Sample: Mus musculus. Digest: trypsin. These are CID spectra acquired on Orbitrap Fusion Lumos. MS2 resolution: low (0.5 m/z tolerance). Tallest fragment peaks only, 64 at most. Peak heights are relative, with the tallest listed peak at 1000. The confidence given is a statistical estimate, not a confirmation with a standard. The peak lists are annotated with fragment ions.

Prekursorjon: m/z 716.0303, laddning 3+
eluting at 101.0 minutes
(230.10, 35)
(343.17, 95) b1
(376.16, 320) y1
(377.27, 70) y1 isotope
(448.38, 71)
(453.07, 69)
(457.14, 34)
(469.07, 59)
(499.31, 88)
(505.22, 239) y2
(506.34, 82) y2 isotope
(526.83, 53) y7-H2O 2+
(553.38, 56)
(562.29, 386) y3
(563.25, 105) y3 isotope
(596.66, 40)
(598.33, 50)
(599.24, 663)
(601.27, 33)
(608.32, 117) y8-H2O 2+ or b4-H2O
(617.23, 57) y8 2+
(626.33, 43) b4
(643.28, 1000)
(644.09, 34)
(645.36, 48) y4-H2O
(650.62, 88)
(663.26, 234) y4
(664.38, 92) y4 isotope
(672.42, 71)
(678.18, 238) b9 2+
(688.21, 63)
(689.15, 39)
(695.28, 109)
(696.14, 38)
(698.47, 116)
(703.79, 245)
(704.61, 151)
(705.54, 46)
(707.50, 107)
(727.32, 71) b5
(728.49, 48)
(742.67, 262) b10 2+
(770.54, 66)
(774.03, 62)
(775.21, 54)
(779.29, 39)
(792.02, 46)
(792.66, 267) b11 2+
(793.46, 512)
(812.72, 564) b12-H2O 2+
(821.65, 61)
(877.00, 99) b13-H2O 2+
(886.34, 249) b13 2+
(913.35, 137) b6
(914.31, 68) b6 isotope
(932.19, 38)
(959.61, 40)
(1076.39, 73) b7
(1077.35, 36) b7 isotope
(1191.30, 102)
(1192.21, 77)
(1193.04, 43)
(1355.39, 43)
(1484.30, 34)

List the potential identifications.
(+229.16)-IPDATWYDYETGEK(+229.16), high, 99%

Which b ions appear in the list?
b1, b4, b5, b6, b7, b9, b10, b11 and b13.

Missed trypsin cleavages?
No, none.

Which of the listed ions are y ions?
y1, y2, y3, y4 and y8.